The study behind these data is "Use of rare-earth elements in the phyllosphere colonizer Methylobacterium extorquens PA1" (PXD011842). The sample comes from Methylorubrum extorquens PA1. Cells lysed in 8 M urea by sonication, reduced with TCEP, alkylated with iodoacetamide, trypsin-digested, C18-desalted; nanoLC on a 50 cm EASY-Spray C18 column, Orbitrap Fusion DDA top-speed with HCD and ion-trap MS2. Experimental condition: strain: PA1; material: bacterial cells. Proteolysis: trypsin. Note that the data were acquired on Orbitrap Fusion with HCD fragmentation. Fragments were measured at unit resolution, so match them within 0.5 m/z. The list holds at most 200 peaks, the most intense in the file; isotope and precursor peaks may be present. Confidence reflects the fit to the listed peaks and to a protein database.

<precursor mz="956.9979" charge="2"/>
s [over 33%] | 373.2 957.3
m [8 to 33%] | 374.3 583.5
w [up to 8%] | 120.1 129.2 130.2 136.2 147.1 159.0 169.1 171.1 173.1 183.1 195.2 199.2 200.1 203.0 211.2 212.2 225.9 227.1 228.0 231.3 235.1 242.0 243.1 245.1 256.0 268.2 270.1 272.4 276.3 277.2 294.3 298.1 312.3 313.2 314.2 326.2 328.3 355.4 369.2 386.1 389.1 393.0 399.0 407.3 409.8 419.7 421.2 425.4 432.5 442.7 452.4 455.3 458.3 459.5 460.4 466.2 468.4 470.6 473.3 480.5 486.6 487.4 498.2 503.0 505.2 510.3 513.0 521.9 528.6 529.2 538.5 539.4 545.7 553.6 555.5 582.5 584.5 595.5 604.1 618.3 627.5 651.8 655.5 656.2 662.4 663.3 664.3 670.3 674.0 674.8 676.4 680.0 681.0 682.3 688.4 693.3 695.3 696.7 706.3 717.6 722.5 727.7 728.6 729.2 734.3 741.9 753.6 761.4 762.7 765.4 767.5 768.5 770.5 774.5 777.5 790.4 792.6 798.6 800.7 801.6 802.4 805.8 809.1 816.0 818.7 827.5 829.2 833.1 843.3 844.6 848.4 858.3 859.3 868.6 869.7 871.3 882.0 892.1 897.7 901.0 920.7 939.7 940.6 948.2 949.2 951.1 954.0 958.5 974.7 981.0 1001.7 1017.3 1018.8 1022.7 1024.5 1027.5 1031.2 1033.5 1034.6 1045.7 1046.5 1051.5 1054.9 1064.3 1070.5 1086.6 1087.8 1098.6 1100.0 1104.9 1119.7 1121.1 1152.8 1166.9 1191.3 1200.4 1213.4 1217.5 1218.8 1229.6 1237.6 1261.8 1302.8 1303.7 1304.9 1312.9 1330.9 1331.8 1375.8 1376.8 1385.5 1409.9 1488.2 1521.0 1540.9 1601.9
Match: LPTPEASMFAWVPIPEK [secure]
Modified residues: none | Molecular formula: C91H137N19O24S | Calculated monoisotopic mass: 1911.9805 Da | Intensity explained: 31% | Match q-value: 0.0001 | Species: Methylorubrum extorquens | Neutral mass: 1911.981 Da | Residues the ladder does not order: L1-P2, P4-E5, A6-S7, W11-V12, P13-I14
Ion assignments: 373.2 -> y3, 583.5 -> y5, 374.3 -> y3 iso1, 183.1 -> a2, 1217.5 -> y10, 1330.9 -> b12, 147.1 -> y1, 312.3 -> b3, 1086.6 -> y9, 211.2 -> b2, 868.6 -> y7, 801.6 -> y14(2+), 538.5 -> b5, 1601.9 -> y14, 584.5 -> y5 iso1, 159.0 -> immonium W, 1045.7 -> b10, 120.1 -> immonium F, 1331.8 -> b12 iso1, 276.3 -> y2, 1540.9 -> b14, 974.7 -> b9, 539.4 -> b5 iso1, 869.7 -> y7 iso1, 939.7 -> y8, 1027.5 -> b10-H2O, 1375.8 -> y12, 827.5 -> b8, 294.3 -> b3-H2O, 1087.8 -> y9 iso1, 1046.5 -> b10 iso1